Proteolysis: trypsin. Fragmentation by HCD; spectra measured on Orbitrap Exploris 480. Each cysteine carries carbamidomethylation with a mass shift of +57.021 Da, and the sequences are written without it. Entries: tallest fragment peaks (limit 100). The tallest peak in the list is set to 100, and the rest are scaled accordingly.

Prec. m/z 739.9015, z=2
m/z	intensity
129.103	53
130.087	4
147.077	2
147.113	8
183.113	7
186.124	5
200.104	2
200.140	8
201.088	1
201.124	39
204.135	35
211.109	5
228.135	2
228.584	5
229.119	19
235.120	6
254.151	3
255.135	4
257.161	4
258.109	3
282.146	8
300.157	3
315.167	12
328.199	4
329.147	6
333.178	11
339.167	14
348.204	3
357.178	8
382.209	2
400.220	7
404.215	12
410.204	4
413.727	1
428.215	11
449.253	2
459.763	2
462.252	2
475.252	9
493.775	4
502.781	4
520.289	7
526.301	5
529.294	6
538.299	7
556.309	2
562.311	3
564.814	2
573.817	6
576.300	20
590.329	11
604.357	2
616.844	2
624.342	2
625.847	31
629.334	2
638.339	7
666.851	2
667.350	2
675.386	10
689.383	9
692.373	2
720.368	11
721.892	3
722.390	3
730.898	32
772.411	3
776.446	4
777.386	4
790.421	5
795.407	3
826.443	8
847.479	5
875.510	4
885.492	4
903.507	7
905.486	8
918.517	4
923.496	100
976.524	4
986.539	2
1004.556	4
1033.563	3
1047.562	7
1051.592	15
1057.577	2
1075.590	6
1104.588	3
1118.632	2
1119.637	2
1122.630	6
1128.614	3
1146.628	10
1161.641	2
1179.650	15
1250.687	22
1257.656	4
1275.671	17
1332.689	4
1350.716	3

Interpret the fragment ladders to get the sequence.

From precursor m/z 739.9015 and charge 2+, the neutral mass comes to 1477.788 Da.

The y series is read from the C-terminus and starts from water plus a proton (19.018):
y1 147.113: +128.095 = K
y2 204.135: +57.022 = G
y3 333.178: +129.043 = E
y4 404.215: +71.037 = A
y5 475.252: +71.037 = A
y6 576.300: +101.048 = T
y7 689.383: +113.083 = L/I
y8 826.443: +137.060 = H
y9 923.496: +97.053 = P
y10 1051.592: +128.096 = K
y11 1122.630: +71.038 = A
y12 1179.650: +57.020 = G
y13 1250.687: +71.037 = A
MH+ - last y ion: 228.11 = possibly D + L/I, or E + V, or M + P

Reading from the N-terminal end, the b series starts at a proton (1.007):
b2 229.119: +228.112 = possibly D + L/I, or E + V, or M + P
b3 300.157: +71.038 = A
b4 357.178: +57.021 = G
b5 428.215: +71.037 = A
b6 556.309: +128.094 = K
b8 790.421: +234.112 = possibly A + Y, or F + S, or H + P
b9 903.507: +113.086 = L/I
b10 1004.556: +101.049 = T
b11 1075.590: +71.034 = A
b12 1146.628: +71.038 = A
b13 1275.671: +129.043 = E
b14 1332.689: +57.018 = G
What is left from the last b ion to MH+ less water: 128.10 = K

These singly charged ions give only part of the sequence: <gap 228.112>AGAKPHLTAAEGK. L = Leu or Ile.

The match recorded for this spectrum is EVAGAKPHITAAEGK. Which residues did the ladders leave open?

228.112 Da is EV, whose residues add up to 228.111.
The whole peptide comes to 1477.789 Da, against 1477.788 measured.

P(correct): 0.99
Annotated peaks:
y1-H2O 129.103
y1-NH3 130.087
y1 147.113
y2-H2O 186.124
internal AGA 200.104
internal AK 200.140
internal AE 201.088
a2 201.124
y2 204.135
b2-H2O 211.109
internal VAG 228.135
b2 229.119
internal PH 235.120
internal GAK 257.161
internal AEG 258.109
b3-H2O 282.146
b3 300.157
y3-H2O 315.167
internal AGAK 328.199
internal AAEG 329.147
y3 333.178
b4-H2O 339.167
internal PHI 348.204
b4 357.178
a5 400.220
y4 404.215
b5-H2O 410.204
y8^2 413.727
b5 428.215
internal PHIT 449.253
y9^2 462.252
y5 475.252
b10-H2O^2 493.775
b10^2 502.781
internal PHITA 520.289
y10^2 526.301
b11-H2O^2 529.294
b11^2 538.299
b6 556.309
b12-H2O^2 564.814
b12^2 573.817
y6 576.300
y12^2 590.329
y13-H2O^2 616.844
y13^2 625.847
b13-H2O^2 629.334
b13^2 638.339
b14^2 666.851
b14^2+i 667.350
y14^2 675.386
y7 689.383
p-H2O^2 730.898
b8-H2O 772.411
b8 790.421
y8 826.443
a9 875.510
b9-H2O 885.492
b9 903.507
y9-H2O 905.486
y9 923.496
b10-H2O 986.539
b10 1004.556
y10 1051.592
b11-H2O 1057.577
b11 1075.590
a12 1118.632
a12+i 1119.637
y11 1122.630
b12-H2O 1128.614
b12 1146.628
y12-H2O 1161.641
y12 1179.650
y13 1250.687
b13-H2O 1257.656
b13 1275.671
b14 1332.689